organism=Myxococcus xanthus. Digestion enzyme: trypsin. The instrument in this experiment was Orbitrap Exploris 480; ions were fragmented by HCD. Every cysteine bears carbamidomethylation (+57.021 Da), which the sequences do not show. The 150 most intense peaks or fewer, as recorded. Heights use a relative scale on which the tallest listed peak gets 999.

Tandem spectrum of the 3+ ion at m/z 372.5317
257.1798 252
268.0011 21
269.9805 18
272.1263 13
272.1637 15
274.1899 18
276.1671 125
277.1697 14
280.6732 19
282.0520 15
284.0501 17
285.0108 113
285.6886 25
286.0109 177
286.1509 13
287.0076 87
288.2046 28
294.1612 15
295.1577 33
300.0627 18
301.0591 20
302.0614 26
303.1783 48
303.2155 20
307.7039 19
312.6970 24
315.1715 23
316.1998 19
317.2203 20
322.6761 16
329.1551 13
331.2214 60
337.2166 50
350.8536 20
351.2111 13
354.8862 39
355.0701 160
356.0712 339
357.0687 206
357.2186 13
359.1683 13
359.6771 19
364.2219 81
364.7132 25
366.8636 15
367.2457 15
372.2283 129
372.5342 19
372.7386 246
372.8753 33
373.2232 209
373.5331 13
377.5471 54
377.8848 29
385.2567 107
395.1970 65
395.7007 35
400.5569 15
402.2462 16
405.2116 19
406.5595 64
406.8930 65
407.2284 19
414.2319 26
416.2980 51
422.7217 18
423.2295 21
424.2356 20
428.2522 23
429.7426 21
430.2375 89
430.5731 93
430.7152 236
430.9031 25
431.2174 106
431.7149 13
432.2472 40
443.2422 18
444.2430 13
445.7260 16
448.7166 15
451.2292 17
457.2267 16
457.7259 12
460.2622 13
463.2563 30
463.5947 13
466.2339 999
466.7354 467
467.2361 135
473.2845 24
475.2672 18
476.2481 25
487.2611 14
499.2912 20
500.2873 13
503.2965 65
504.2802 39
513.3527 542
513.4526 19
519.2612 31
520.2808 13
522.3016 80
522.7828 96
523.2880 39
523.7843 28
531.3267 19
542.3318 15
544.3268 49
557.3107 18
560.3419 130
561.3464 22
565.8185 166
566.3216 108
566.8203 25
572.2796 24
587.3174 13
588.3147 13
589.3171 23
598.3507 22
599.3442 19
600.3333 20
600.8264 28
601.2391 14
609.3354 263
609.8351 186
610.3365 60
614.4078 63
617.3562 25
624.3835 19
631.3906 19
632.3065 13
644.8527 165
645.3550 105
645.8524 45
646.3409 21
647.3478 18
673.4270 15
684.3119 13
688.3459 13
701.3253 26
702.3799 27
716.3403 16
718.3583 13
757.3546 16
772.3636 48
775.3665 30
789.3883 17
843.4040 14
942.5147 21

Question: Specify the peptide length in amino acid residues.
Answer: Length: 10 residues.

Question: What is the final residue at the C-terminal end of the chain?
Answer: That is arginine (R).

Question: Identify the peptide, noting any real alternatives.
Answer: ALAAAEEERR (99%)

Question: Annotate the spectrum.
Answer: 272.1263 is internal AAE, 286.1509 is y4-H2O++, 295.1577 is y4++, 331.2214 is y2, 359.6771 is y5++, 372.5342 is p+++, 395.1970 is y6++, 395.7007 is y6++ isotope, 430.7152 is y7++, 431.2174 is y7++ isotope, 431.7149 is y7++ 2nd isotope, 443.2422 is y3-NH3, 457.2267 is y8-H2O++, 457.7259 is y8-H2O++ isotope, 460.2622 is y3, 466.2339 is y8++, 466.7354 is y8++ isotope, 467.2361 is y8++ 2nd isotope, 522.7828 is y9++, 523.2880 is y9++ isotope, 572.2796 is y4-NH3, 701.3253 is y5-NH3, 718.3583 is y5, 772.3636 is y6-NH3, 789.3883 is y6, 843.4040 is y7-NH3